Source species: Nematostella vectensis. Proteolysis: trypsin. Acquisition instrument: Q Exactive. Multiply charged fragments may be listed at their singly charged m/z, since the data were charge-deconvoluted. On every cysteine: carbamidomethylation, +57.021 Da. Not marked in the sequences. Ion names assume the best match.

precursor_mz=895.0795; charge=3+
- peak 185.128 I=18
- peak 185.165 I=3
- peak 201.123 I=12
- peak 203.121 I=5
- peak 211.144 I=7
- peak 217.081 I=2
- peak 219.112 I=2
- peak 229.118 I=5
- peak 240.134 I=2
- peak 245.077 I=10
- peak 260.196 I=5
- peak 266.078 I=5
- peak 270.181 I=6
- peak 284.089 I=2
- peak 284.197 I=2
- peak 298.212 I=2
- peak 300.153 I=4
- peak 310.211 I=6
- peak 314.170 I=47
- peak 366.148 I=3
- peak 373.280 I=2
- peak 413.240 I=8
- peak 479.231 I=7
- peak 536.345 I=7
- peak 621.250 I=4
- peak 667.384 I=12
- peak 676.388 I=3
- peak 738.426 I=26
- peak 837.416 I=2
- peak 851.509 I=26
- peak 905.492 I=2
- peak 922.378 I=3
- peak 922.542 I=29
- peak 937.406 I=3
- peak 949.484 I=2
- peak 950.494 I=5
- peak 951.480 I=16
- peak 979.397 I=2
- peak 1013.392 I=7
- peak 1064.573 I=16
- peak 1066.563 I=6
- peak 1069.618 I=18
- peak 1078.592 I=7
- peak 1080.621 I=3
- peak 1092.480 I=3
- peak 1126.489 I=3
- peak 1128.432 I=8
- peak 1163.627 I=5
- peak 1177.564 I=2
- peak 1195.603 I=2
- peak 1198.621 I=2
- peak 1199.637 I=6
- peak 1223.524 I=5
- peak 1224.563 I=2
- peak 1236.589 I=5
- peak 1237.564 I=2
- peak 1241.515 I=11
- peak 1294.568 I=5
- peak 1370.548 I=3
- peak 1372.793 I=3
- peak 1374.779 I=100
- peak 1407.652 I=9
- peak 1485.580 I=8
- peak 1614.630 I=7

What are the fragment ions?
260.20  y2+ +IK
373.28  y3+ +L
536.35  y4+ +Y
667.38  y5+ +M
738.43  y6+ +A
851.51  y7+ +L
922.54  y8+ +A
1069.62  y9+ +F
201.12  b2+ +LS
1013.39  b9+
1126.49  b10+ +L
1241.52  b11+ +D
621.25  b11++
1370.55  b12+ +E
1485.58  b13+ +D
1614.63  b14+ +E
1223.52  b11-H2O+
366.15  int AMY
479.23  int LAMY

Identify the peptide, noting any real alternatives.
LSDIDHDGCLDEDEFALAMYLIK (confidence 99%)

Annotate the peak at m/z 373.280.
You are looking at y3+ at m/z 373.280, which corresponds to the last 3 residues (LIK), charge 1+.

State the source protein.
Uncharacterized protein (NEMVEDRAFT_v1g158412, A7RGP8), residues 490 to 512.

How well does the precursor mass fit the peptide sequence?
The theoretical value, m/z 895.0804, yields a relative error of -1.0 ppm.

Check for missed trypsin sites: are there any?
Missed cleavages: none.